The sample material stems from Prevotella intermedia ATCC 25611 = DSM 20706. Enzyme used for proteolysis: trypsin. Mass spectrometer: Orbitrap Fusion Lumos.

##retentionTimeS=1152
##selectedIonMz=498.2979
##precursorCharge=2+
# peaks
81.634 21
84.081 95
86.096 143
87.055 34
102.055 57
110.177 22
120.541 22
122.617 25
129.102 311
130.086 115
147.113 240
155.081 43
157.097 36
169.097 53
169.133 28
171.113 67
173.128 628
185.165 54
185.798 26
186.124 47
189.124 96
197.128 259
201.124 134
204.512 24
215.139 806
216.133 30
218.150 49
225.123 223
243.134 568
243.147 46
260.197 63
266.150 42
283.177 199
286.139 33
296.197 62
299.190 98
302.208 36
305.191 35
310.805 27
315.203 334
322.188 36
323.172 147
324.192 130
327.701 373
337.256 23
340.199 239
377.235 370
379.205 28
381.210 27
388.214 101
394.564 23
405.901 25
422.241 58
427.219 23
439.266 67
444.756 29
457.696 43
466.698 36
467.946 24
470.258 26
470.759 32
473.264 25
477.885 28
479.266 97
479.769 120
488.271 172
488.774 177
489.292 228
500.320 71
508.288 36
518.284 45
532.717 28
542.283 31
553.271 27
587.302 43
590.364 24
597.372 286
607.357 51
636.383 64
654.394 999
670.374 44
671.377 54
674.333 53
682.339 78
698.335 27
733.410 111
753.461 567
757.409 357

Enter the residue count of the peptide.
Length: 9 residues.

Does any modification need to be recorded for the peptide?
Yes, the peptide bears carbamidomethylation on K6.

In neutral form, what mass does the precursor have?
994.581 Da [(m/z − 1.00728) × 2].

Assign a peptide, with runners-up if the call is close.
ELVGPK[+57.0215]PAK [0.90]

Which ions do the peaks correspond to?
y1 +K = 147.113; y2 +A = 218.150; y3 +P = 315.203; y4 +K[+57.0215] = 500.320; y5 +P = 597.372; y5²⁺ = 299.190; y6 +G = 654.394; y6²⁺ = 327.701; y7 +V = 753.461; y7²⁺ = 377.235; b2 +EL = 243.134; y1-H2O = 129.102; y1-NH3 = 130.086; y2-NH3 = 201.124; b2-H2O = 225.123; b3-H2O = 324.192; b4-H2O = 381.210; a1 = 102.055; a2 = 215.139; precursor-H2O²⁺ = 489.292; int. GP = 155.081; int. VG = 157.097; int. PA = 169.097; int. PK[+57.0215] = 283.177; int. GPK[+57.0215] = 340.199; int. VGPK[+57.0215] = 439.266; immonium K-NH3 = 84.081; immonium L/I = 86.096

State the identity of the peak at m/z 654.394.
Peak at m/z 654.394, assigned y6: the last 6 residues (GPKPAK), charge 1+.

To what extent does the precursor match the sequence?
Compared with the calculated m/z (498.2978), the error amounts to +0.1 ppm.

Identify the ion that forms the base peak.
What appears at m/z 654.394 is y6, namely the last 6 residues (GPKPAK), charge 1+.